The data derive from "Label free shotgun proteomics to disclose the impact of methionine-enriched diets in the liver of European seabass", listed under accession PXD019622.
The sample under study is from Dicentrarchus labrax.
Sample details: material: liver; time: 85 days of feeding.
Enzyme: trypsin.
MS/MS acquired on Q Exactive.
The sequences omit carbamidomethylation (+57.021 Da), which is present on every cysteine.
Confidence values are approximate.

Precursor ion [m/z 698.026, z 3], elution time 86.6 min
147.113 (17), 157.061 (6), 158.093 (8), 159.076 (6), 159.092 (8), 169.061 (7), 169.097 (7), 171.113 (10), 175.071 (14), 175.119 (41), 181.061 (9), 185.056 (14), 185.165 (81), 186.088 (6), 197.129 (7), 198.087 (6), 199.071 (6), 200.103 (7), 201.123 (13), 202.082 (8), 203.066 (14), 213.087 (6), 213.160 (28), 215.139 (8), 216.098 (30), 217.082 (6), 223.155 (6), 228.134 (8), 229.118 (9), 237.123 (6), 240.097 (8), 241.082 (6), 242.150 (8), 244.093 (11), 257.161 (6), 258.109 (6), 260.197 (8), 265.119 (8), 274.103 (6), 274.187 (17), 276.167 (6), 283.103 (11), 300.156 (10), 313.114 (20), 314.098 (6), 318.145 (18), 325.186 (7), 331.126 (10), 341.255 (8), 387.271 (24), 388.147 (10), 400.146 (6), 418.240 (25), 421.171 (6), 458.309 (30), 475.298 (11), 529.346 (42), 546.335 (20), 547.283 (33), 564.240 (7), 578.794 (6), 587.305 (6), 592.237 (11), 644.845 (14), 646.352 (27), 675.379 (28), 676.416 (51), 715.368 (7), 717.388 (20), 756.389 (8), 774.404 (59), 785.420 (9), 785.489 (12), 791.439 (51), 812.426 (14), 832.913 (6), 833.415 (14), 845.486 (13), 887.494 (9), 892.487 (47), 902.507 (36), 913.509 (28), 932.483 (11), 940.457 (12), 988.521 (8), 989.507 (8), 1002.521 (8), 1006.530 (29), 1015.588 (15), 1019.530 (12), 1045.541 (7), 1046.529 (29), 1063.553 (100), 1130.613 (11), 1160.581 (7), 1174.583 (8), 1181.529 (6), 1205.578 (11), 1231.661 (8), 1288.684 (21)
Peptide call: LVSQDNFGTDLGAVEAATRK, firm
Molecular formula: C89H146N26O32; Theoretical neutral mass: 2091.0596 Da; Share of listed intensity explained: 26%; Cleavages seen: 12 of 19; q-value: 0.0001; From protein: Spectrin beta chain (sptbn2, A0A8C4DBY1); Residues: 482-501; Observed mass: 2091.056 Da
Interpreted peaks: 147.113 [y1] | 475.298 [y4] | 546.335 [y5] | 675.379 [y6] | 845.486 [y8] | 902.507 [y9] | 1015.588 [y10] | 1130.613 [y11] | 1231.661 [y12] | 1288.684 [y13] | 644.845 [y13(2+)] | 832.913 [y16(2+)] | 940.457 [y18(2+)] | 213.160 [b2] | 185.165 [a2] | 1046.529 [parent(2+)] | 228.134 [int(GAV)] | 242.150 [int(LGA)] | 274.103 [int(GTD)] | 300.156 [int(AVE)] | 313.114 [int(SQD-18)] | 331.126 [int(SQD)] | 421.171 [int(FGTD)]